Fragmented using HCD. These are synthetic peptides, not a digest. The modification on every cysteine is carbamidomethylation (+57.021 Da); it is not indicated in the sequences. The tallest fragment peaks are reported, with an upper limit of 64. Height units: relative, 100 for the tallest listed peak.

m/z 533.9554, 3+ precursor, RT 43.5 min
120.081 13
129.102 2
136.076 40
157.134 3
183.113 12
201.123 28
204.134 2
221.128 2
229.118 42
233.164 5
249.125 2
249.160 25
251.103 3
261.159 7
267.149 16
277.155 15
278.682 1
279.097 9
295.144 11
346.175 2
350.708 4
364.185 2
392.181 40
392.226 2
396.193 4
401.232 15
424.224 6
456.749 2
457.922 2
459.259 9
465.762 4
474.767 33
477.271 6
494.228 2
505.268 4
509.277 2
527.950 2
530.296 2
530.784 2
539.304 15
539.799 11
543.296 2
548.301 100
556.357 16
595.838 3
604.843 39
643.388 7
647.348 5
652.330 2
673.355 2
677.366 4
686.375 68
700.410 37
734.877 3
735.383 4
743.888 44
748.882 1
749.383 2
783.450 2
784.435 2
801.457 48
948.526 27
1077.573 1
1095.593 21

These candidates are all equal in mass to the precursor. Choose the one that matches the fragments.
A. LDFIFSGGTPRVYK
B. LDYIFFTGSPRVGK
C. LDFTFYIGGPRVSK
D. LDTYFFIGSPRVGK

The answer is B.

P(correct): 0.99
Explained peaks:
imm. F: 120.08
y1-18: 129.10
imm. Y: 136.08
a2: 201.12
y2: 204.13
FT-28 internal: 221.13
b2: 229.12
IF-28 internal: 233.16
FT internal: 249.13
YI-28 internal: 249.16
DY-28 internal: 251.10
IF internal: 261.16
FF-28 internal: 267.15
YI internal: 277.16
y5^2+: 278.68
DY internal: 279.10
FF internal: 295.14
y7^2+: 350.71
a3: 364.19
b3: 392.18
y8-18^2+: 392.23
FFT internal: 396.19
y8^2+: 401.23
YIF internal: 424.22
y12^3+: 457.92
y9-18^2+: 465.76
y9^2+: 474.77
a4: 477.27
b4: 505.27
IFFT internal: 509.28
parent-18^3+: 527.95
y10^2+: 548.30
y5: 556.36
y11-18^2+: 595.84
y11^2+: 604.84
y6: 643.39
b5: 652.33
y12-18^2+: 677.37
y12^2+: 686.38
y7: 700.41
y13-18^2+: 734.88
y13-18^2+ 13C: 735.38
y13^2+: 743.89
y8-18: 783.45
y8-17: 784.44
y8: 801.46
y9: 948.53
y10: 1095.59